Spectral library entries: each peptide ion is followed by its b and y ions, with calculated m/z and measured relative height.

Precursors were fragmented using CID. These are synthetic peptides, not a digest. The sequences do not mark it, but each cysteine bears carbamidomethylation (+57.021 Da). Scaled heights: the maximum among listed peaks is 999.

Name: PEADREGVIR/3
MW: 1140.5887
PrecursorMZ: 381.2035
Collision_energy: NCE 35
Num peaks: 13
175.119 30 y1
227.103 70 b2
285.138 20 b5^2
288.203 20 y2
349.659 10 b6^2
365.222 170 y6^2
413.167 30 b4
422.735 50 y7^2
427.704 20 b8^2
444.293 30 y4
458.254 999 y8^2
522.775 919 y9^2
573.336 20 y5

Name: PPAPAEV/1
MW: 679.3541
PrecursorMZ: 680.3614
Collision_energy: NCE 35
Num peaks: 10
195.113 30 b2
247.129 40 y2
266.150 340 b3
318.166 30 y3
363.203 50 b4
415.219 999 y4
434.240 210 b5
486.256 210 y5
563.282 809 b6
583.309 480 y6

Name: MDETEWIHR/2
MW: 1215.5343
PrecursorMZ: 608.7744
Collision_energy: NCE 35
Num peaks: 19
175.119 110 y1
247.075 240 b2
306.174 20 y4^2
312.178 659 y2
370.696 20 y5^2
376.117 220 b3
421.219 120 y6^2
425.262 669 y3
477.165 999 b4
485.741 739 y7^2
543.254 639 y8^2
611.341 450 y4
740.384 749 y5
792.287 170 b6
841.432 769 y6
905.371 140 b7
970.474 370 y7
1042.430 410 b8
1085.501 260 y8

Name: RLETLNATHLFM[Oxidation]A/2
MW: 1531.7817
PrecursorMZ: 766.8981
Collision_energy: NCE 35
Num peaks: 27
237.090 20 y2
270.192 10 b2
384.159 120 y3
399.235 30 b3
450.251 20 b8^2
497.243 50 y4
500.283 10 b4
518.780 180 b9^2
567.784 20 y10^2
575.322 500 b10^2
613.367 50 b5
632.306 20 y11^2
634.302 160 y5
648.857 619 b11^2
688.848 30 y12^2
722.374 849 b12^2
727.410 100 b6
735.349 999 y6
798.447 90 b7
806.387 30 y7
899.495 160 b8
920.429 50 y8
1033.514 20 y9
1036.553 170 b9
1134.561 30 y10
1149.637 250 b10
1296.706 50 b11

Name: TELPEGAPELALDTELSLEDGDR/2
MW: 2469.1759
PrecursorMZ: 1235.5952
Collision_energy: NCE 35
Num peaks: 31
462.194 20 y4
570.277 30 b5
591.237 60 y5
698.336 130 b7
704.321 40 y6
791.353 210 y7
795.388 20 b8
886.931 30 y16^2
904.437 170 y8
924.431 40 b9
1015.482 10 y19^2
1033.480 50 y9
1037.515 70 b10
1064.008 999 y20^2
1108.552 110 b11
1120.550 320 y21^2
1134.527 130 y10
1221.636 80 b12
1249.554 160 y11
1336.663 90 b13
1362.638 210 y12
1433.675 200 y13
1437.711 30 b14
1546.760 100 y14
1566.753 60 b15
1679.837 90 b16
1766.870 50 b17
1772.855 979 y16
1843.892 30 y17
1879.953 20 b18
1900.913 140 y18

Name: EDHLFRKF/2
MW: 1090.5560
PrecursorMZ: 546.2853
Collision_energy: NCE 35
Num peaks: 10
382.136 88 b3
399.698 29 b6^2
424.250 999 y6^2
450.282 118 y3
463.746 558 b7^2
481.764 147 y7^2
495.220 59 b4
597.351 235 y4
710.435 147 y5
798.389 29 b6

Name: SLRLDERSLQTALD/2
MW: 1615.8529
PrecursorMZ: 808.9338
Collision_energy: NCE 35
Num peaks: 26
247.129 10 y2
357.224 50 b3
419.214 20 y4
452.248 10 y8^2
470.309 40 b4
479.259 40 b8^2
535.801 30 b9^2
547.272 10 y5
585.336 999 b5
599.831 70 b10^2
630.825 30 y11^2
650.354 90 b11^2
660.356 40 y6
685.873 450 b12^2
708.876 60 y12^2
714.378 150 b6
742.415 649 b13^2
747.388 40 y7
765.418 110 y13^2
870.479 30 b7
903.489 180 y8
957.511 10 b8
1032.532 859 y9
1070.595 20 b9
1147.559 40 y10
1260.643 70 y11

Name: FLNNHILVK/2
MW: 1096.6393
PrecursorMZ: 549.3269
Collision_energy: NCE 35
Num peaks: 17
246.181 120 y2
261.160 130 b2
359.265 200 y3
362.229 10 y6^2
375.203 40 b3
419.251 509 y7^2
472.349 170 y4
475.793 380 y8^2
489.246 30 b4
609.408 190 y5
626.305 120 b5
723.451 240 y6
739.389 250 b6
837.494 999 y7
852.473 320 b7
950.578 50 y8
951.541 529 b8

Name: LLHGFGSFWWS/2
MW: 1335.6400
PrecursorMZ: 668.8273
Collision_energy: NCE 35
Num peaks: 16
292.129 110 y2
364.234 20 b3
478.208 40 y3
523.266 50 b9^2
555.743 20 y9^2
568.324 40 b5
612.285 60 y10^2
616.306 999 b10^2
625.277 60 y4
712.378 40 b7
769.330 10 y6
859.446 140 b8
916.399 20 y7
973.420 20 y8
1045.525 539 b9
1110.479 10 y9

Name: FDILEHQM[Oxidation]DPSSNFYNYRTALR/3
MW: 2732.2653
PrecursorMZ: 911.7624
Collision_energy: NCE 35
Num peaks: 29
288.203 10 y2
376.187 20 b3
460.288 10 y4
528.783 30 y8^2
618.313 20 b5
659.339 20 y10^2
665.293 10 b11^2
702.855 20 y11^2
746.371 40 y12^2
755.372 70 b6
765.830 40 b13^2
794.897 999 y13^2
839.364 30 b14^2
852.410 60 y14^2
883.431 140 b7
893.495 170 y7
925.928 30 y15^2
989.957 90 y16^2
1030.466 20 b8
1058.487 150 y17^2
1059.449 50 b17^2
1123.008 100 y18^2
1145.493 180 b9
1179.550 30 y19^2
1223.542 10 b20^2
1236.092 10 y20^2
1280.084 20 b21^2
1588.787 20 y13
1677.721 10 b14

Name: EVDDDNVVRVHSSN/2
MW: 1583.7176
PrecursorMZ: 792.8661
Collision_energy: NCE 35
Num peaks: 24
307.125 74 y3
444.184 296 y4
459.172 37 b4
506.270 92 y9^2
543.252 240 y5
563.784 130 y10^2
574.199 74 b5
621.297 407 y11^2
639.807 999 b11^2
678.811 389 y12^2
683.323 426 b12^2
699.353 555 y6
726.839 481 b13^2
728.345 148 y13^2
798.422 166 y7
886.379 92 b8
897.490 55 y8
1011.533 314 y9
1042.480 389 b9
1126.560 204 y10
1141.548 647 b10
1241.587 55 y11
1278.607 314 b11
1356.614 55 y12

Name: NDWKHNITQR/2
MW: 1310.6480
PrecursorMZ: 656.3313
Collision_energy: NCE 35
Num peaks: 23
230.077 29 b2
303.178 29 y2
316.180 29 y5^2
384.709 59 y6^2
398.180 29 b6^2
404.225 103 y3
416.156 235 b3
448.757 59 y7^2
505.246 29 b8^2
517.309 118 y4
541.796 925 y8^2
544.251 44 b4
569.275 132 b9^2
599.310 132 y9^2
631.352 309 y5
681.310 29 b5
768.411 999 y6
795.353 44 b6
896.506 206 y7
908.437 59 b7
1009.485 29 b8
1082.585 29 y8
1137.544 44 b9